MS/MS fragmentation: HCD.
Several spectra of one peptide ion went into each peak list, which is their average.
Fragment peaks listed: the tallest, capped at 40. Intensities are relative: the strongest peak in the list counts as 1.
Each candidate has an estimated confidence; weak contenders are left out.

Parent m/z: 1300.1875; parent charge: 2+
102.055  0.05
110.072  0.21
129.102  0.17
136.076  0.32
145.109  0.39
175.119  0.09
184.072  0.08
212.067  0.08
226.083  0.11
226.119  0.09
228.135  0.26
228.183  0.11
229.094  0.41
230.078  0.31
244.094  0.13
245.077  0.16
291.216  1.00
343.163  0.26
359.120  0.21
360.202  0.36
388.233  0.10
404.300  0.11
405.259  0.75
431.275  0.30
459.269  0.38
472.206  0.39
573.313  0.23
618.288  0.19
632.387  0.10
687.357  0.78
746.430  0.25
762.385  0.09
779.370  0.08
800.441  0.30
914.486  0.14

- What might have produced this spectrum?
  #1 (+144.10)-TNVNNINELNNINELNNINK(+144.10): 0.99

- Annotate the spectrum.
  E immonium	102.055
intact tag	145.109
internal NE-18	226.083
internal NI	228.135
internal NN	229.094
internal NE	244.094
y1	291.216
b2	360.202
y2-17	388.233
y2	405.259
a3	431.275
b3	459.269
b4	573.313
y4	632.387
b5	687.357
y5	746.430
b6	800.441
b7	914.486

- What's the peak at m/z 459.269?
  m/z 459.269 is assigned as b3, that is, the first 3 residues (TNV), charge 1+.